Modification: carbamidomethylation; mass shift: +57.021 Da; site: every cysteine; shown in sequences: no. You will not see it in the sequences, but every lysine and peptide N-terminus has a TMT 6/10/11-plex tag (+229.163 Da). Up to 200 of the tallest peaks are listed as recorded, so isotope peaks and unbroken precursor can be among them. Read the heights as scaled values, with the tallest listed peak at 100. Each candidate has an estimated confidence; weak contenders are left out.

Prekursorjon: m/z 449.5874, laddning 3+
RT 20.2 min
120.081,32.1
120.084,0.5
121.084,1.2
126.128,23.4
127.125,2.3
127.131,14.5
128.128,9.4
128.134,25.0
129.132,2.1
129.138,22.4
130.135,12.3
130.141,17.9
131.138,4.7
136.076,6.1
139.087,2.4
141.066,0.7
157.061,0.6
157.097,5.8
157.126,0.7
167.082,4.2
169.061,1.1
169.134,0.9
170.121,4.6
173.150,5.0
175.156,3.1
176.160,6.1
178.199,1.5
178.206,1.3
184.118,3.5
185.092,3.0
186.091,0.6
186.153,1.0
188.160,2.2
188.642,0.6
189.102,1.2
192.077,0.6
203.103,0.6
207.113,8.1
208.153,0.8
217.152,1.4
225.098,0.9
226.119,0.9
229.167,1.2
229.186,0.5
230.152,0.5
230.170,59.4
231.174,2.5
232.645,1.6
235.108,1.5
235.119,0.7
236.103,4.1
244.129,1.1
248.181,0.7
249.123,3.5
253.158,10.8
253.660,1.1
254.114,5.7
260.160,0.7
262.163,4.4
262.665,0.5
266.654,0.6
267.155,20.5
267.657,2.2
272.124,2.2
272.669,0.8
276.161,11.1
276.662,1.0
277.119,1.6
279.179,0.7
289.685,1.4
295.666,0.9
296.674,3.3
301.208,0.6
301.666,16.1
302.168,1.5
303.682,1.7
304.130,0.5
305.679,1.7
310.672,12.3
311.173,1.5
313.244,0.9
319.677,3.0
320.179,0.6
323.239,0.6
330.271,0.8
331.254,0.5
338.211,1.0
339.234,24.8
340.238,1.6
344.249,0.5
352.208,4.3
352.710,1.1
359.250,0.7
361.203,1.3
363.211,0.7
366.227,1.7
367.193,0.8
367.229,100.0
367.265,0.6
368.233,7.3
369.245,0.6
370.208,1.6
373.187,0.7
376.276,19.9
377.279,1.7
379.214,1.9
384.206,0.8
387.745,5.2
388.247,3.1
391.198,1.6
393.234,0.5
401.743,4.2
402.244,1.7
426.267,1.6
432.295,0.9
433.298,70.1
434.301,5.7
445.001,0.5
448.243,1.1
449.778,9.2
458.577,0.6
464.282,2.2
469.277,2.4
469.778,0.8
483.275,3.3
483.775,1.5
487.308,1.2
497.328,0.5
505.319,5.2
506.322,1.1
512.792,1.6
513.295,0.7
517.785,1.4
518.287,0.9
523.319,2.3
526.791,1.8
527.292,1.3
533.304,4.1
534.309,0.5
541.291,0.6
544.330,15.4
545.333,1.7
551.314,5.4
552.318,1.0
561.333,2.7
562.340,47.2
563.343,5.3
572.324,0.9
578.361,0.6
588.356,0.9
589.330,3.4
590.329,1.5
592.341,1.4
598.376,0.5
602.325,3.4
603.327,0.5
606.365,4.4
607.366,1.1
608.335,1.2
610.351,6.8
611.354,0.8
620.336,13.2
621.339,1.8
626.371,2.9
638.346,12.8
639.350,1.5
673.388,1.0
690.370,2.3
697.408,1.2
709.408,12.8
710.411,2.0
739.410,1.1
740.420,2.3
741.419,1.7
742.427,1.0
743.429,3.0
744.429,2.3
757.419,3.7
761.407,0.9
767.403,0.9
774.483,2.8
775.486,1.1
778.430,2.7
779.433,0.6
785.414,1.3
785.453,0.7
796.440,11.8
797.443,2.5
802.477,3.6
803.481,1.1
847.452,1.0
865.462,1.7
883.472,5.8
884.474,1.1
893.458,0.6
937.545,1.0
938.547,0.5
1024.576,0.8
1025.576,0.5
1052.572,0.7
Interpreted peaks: 376.28 [y1 +K]; 188.64 [y1 2+]; 433.30 [y2 +G]; 217.15 [y2 2+]; 562.34 [y3 +E]; 709.41 [y4 +F]; 796.44 [y5 +S]; 883.47 [y6 +S]; 367.23 [b1 +H]; 184.12 [b1 2+]; 464.28 [b2 +P]; 232.65 [b2 2+]; 551.31 [b3 +S]; 276.16 [b3 2+]; 638.35 [b4 +S]; 319.68 [b4 2+]; 785.41 [b5 +F]; 359.25 [y1-NH3]; 544.33 [y3-H2O]; 272.67 [y3-H2O 2+]; 778.43 [y5-H2O]; 865.46 [y6-H2O]; 533.30 [b3-H2O]; 267.16 [b3-H2O 2+]; 620.34 [b4-H2O]; 310.67 [b4-H2O 2+]; 767.40 [b5-H2O]; 384.21 [b5-H2O 2+]; 339.23 [a1]; 523.32 [a3]; 610.35 [a4]; 757.42 [a5]; 157.10 [PS-CO internal]; 167.08 [PS-H2O internal]; 185.09 [PS internal]; 207.11 [SF-CO internal]; 235.11 [SF internal]; 249.12 [FE-CO internal]; 254.11 [PSS-H2O internal]; 272.12 [PSS internal]; 277.12 [FE internal]; 120.08 [Imm-F]; 230.17 [whole tag]; 126.13 [tag reporter]; 127.13 [tag reporter]; 127.13 [tag reporter]; 128.13 [tag reporter]; 128.13 [tag reporter]; 129.13 [tag reporter]; 129.14 [tag reporter]; 130.14 [tag reporter]; 130.14 [tag reporter]; 131.14 [tag reporter]; 121.08 [Imm-F isotope]; 231.17 [whole tag isotope]; 267.66 [b3-H2O 2+ isotope]; 276.66 [b3 2+ isotope]; 311.17 [b4-H2O 2+ isotope]; 320.18 [b4 2+ isotope]; 340.24 [a1 isotope]; 368.23 [b1 isotope]; 377.28 [y1 isotope]; 434.30 [y2 isotope]; 534.31 [b3-H2O isotope]; 545.33 [y3-H2O isotope]; 552.32 [b3 isotope]; 563.34 [y3 isotope]; 611.35 [a4 isotope]; 621.34 [b4-H2O isotope]; 639.35 [b4 isotope]; 710.41 [y4 isotope]; 779.43 [y5-H2O isotope]; 797.44 [y5 isotope]; 884.47 [y6 isotope]
Peptide matches: {"HPSSFEGK": "99%"}
Modified residues: only the fixed ones
Molecular formula: C55[13C]8H97N13[15N]2O17
Mass error: +0.6 ppm
Matched intensity: 76%
Bond coverage: 7 of 7
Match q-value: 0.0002
From protein: Lathosterol oxidase (Sc5d, O88822)
Protein's organism: Mus musculus
Stretches of unproven order: none

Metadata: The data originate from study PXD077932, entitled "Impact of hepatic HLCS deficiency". This one is from Mus musculus. Protein digestion was performed with trypsin. Run on Orbitrap Fusion Lumos, fragmented with HCD.